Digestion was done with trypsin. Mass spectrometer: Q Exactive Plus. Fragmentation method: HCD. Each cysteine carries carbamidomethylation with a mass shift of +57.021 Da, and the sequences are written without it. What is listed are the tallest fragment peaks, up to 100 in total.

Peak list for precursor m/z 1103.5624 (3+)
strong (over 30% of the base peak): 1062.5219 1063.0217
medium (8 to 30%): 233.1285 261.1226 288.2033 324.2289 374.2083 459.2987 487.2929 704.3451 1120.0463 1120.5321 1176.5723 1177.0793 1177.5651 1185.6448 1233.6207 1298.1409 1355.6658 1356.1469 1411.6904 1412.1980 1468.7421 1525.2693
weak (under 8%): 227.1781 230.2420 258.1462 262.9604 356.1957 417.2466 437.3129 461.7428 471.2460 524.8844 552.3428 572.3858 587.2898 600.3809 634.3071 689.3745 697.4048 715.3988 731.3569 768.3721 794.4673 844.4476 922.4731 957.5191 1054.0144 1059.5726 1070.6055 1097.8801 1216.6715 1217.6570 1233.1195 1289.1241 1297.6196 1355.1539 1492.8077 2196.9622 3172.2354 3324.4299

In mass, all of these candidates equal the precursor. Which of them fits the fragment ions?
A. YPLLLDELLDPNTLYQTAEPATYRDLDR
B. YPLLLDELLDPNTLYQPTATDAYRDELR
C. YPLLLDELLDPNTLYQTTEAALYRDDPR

Best fit: B
Looking at matched b and y ions, we get 18 for A, 22 for B and 18 for C.

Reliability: near certain, 98%
Assignments: 233.1285 = a2 | 261.1226 = b2 | 288.2033 = y2 | 324.2289 = internal-PLL | 356.1957 = b3-H2O | 374.2083 = b3 | 417.2466 = y3 | 437.3129 = internal-PLLL | 459.2987 = a4 | 461.7428 = y7²⁺ | 471.2460 = internal-LLDE | 487.2929 = b4 | 552.3428 = internal-PLLLD | 600.3809 = b5 | 697.4048 = b6-H2O | 704.3451 = y12²⁺ | 715.3988 = b6 | 768.3721 = y13²⁺ | 844.4476 = b7 | 922.4731 = y7 | 957.5191 = b8 | 1054.0144 = y18-NH3²⁺ | 1062.5219 = y18²⁺ | 1063.0217 = y18²⁺ 13C | 1070.6055 = b9 | 1097.8801 = precursor-NH3³⁺ | 1120.0463 = y19²⁺ | 1120.5321 = y9-H2O | 1176.5723 = y20²⁺ | 1177.0793 = y20²⁺ 13C | 1185.6448 = b10 | 1233.1195 = y21²⁺ | 1233.6207 = y21²⁺ 13C | 1289.1241 = y22-NH3²⁺ | 1297.6196 = y22²⁺ | 1355.1539 = y23²⁺ | 1411.6904 = y24²⁺